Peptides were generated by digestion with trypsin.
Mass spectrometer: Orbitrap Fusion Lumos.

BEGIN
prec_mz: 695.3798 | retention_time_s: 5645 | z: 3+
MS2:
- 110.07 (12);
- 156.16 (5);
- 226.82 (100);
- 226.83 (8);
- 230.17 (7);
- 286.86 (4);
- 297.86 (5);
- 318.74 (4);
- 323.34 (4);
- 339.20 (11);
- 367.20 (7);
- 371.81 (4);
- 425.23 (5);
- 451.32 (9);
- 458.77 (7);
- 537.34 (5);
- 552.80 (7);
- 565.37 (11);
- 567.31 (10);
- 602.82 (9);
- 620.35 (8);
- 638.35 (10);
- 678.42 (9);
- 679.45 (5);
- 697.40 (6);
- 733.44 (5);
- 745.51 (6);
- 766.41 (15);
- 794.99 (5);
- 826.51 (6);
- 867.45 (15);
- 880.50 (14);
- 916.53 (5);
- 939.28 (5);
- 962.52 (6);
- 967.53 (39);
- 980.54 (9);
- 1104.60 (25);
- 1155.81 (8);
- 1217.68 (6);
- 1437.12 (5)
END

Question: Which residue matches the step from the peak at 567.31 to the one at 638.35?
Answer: Gap 71.04: alanine (A), residue mass 71.04.

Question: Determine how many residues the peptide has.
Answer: Residue count: 15.

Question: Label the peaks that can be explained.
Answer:
mz,ion
620.35,y5
733.44,y6 +I
880.50,y7 +F
967.53,y8 +S
1104.60,y9 +H
552.80,y9^2+
1217.68,y10 +L
567.31,b2 +[TMTpro]-FD
638.35,b3 +A
766.41,b4 +Q
867.45,b5 +T
980.54,b6 +L
602.82,b8^2+ +HS
962.52,b6-18
110.07,Imm-H

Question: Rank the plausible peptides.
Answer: [TMTpro]-FDAQTLHSFIQAVFR
How sure: 99%

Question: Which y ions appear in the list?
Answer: y5, y6, y7, y8, y9 and y10.

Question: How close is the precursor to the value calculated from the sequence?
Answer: The mass error is 0.0 ppm, as the calculated m/z is 695.3798.

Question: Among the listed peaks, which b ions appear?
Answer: b2, b3, b4, b5, b6 and b8.

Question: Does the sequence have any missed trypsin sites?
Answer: No.